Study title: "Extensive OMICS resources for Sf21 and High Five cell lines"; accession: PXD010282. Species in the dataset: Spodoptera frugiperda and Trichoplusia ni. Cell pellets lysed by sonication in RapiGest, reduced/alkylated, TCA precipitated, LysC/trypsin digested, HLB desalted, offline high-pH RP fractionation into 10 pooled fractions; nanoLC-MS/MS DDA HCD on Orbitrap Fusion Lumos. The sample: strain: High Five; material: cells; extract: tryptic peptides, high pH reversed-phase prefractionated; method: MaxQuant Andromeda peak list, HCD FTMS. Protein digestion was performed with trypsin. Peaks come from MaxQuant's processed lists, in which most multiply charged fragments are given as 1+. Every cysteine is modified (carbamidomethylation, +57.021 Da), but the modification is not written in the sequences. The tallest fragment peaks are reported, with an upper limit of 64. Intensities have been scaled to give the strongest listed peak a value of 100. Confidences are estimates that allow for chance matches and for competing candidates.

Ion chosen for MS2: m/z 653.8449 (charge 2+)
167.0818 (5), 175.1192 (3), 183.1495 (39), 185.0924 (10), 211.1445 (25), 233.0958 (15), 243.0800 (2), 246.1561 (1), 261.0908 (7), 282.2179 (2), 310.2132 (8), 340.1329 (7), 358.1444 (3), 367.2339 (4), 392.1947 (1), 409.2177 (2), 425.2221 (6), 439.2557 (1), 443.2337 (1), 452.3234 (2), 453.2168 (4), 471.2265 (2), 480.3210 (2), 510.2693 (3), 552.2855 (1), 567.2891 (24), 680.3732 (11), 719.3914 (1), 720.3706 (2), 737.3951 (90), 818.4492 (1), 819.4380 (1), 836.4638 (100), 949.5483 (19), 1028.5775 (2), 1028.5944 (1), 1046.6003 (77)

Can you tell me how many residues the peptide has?
Peptide length = 12 residues.

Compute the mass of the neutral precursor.
Taking the proton mass 1.00728 off the m/z and then multiplying by 2 gives 1305.675 Da.

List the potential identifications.
EMPIVGLGTYAR
Confidence: 99%

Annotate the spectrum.
836.4638 is y8, 737.3951 is y7, 1046.6003 is y10, 183.1495 is int PI-28, 211.1445 is int PI, 567.2891 is y5, 949.5483 is y9, 233.0958 is a2, 680.3732 is y6, 310.2132 is int PIV, 261.0908 is b2, 340.1329 is b3-18, 453.2168 is b4-18, 367.2339 is int PIVG, 358.1444 is b3, 510.2693 is y4, 175.1192 is y1, 720.3706 is y7-17, 471.2265 is b4, 480.3210 is int PIVGL, 409.2177 is y3, 243.0800 is b2-18, 819.4380 is y8-17, 1028.5944 is y10-18, 719.3914 is y7-18, 392.1947 is y3-17, 246.1561 is y2, 443.2337 is a4, 818.4492 is y8-18, 552.2855 is b5-18